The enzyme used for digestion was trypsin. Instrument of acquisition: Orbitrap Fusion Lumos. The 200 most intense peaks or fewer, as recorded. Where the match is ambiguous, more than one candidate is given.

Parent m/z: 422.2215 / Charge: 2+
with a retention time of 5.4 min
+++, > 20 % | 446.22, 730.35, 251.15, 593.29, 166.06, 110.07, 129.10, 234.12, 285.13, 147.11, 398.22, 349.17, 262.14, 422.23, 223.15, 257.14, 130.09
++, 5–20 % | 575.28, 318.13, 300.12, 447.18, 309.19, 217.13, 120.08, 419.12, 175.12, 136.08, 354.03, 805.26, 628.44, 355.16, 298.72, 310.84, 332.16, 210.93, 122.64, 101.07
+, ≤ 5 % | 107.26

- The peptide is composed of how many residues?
  Length: 7 residues.

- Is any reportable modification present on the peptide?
  Nope.

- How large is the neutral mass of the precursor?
  By the relation M = (m/z − 1.00728) × 2, M is 842.428 Da.

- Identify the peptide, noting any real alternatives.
  * IHFPSDK	0.99

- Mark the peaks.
  446.22 y4; 730.35 y6; 251.15 b2; 593.29 y5; 110.07 Imm-H; 129.10 y1-18; 285.13 internal-HF; 147.11 y1; 398.22 b3; 349.17 y3; 262.14 y2; 223.15 a2; 257.14 internal-HF-28; 130.09 y1-17; 575.28 y5-18; 300.12 internal-PSD; 447.18 internal-FPSD; 120.08 Imm-F; 332.16 internal-FPS

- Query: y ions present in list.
  y1, y2, y3, y4, y5 and y6.